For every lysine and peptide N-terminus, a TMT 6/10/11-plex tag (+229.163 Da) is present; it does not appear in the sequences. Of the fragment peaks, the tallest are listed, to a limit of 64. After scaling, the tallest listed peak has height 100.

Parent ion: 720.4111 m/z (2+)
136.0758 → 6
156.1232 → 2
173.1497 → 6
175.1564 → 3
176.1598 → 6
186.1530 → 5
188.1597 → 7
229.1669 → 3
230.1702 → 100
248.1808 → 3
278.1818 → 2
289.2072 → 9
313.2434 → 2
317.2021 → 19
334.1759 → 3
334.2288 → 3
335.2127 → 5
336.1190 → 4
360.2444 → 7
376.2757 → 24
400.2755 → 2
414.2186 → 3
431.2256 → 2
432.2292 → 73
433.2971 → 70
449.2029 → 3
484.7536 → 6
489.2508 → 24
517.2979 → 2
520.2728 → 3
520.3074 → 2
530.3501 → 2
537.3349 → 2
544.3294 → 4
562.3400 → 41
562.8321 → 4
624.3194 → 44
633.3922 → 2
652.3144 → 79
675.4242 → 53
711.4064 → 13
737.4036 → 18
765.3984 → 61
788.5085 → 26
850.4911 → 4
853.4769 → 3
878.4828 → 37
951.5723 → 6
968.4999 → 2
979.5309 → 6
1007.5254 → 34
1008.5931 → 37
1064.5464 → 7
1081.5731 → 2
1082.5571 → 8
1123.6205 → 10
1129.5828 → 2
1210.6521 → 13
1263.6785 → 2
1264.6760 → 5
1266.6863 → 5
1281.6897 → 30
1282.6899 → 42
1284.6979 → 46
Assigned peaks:
376.2757	y1
433.2971	y2
562.3400	y3
675.4242	y4
788.5085	y5
951.5723	y6
1008.5931	y7
1123.6205	y8
317.2021	b1
432.2292	b2
489.2508	b3
652.3144	b4
765.3984	b5
878.4828	b6
1007.5254	b7
1064.5464	b8
544.3294	y3-H2O
414.2186	b2-H2O
289.2072	a1
624.3194	a4
737.4036	a5
850.4911	a6
979.5309	a7
711.4064	p-H2O++
334.1759	internal GYI
336.1190	internal DGY
449.2029	internal DGYI
136.0758	Y immonium
230.1702	cleaved tag
Leading candidate: SDGYILEGK
Chance of being right: 99%
Chemical formula: C59[13C]8H108N12[15N]2O20
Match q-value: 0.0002
Protein match: Small ribosomal subunit protein eS8 (RpS8, Q8MLY8)
Precursor neutral mass: 1438.808 Da

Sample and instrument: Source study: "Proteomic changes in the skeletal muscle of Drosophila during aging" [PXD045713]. The sample material stems from Drosophila melanogaster. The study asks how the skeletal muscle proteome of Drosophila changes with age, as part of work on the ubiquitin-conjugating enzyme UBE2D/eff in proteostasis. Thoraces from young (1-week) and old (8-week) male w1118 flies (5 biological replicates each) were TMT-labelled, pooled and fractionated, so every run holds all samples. Thoraces (50 per sample) homogenised in 8 M urea, LysC/trypsin digestion, TMT 10-plex labelling, pooled, basic pH reverse-phase fractionation, acidic pH C18 nanoLC-MS/MS on Orbitrap Fusion, data-dependent HCD. Sample conditions: run type: fraction series; strain: w1118; material: thorax (skeletal muscle), male; mixed conditions: age 1 week and 8 weeks; fraction: 12. Proteins were cut into peptides with trypsin. Run on Orbitrap Fusion, fragmented with HCD.